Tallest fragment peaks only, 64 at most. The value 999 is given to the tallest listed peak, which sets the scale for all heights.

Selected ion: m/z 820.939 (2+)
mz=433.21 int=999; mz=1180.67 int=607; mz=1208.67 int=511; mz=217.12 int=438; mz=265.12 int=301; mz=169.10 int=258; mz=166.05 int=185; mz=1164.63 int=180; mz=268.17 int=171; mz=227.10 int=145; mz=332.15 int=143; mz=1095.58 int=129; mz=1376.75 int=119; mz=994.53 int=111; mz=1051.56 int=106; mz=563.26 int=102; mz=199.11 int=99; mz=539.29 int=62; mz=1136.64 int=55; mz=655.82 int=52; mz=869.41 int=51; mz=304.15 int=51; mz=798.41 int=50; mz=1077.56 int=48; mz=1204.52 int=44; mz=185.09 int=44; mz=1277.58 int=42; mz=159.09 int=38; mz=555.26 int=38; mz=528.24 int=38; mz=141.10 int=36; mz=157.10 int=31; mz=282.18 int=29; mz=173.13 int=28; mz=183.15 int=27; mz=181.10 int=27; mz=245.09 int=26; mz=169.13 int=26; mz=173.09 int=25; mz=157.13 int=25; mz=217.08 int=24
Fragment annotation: y1 at 166.05; y2 at 265.12; y4 at 433.21; b2 at 199.11; b7 at 798.41; b9 at 994.53; b10 at 1095.58; b11 at 1208.67; b13 at 1376.75; b2-H2O at 181.10; b10-H2O at 1077.56; b10-H2O²⁺ at 539.29; a11 at 1180.67; int(PA-CO) at 141.10; int(SP-CO) at 157.10; int(PA) at 169.10; int(SP) at 185.09; int(PE) at 227.10; int(PAV) at 268.17; int(IPA) at 282.18
Proposed sequence: TPERLNSPVTIPAVM(+15.99) 99%
PTMs: oxidation on M15
Molecular formula: C71H121N19O23S
Calculated mass: 1639.8603 Da
Matched intensity: 72%
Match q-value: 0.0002
Protein's organism: Mus musculus
Observed mass: 1639.863 Da

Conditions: The peptides were analyzed without enzymatic digestion. Analysis was carried out on Q Exactive.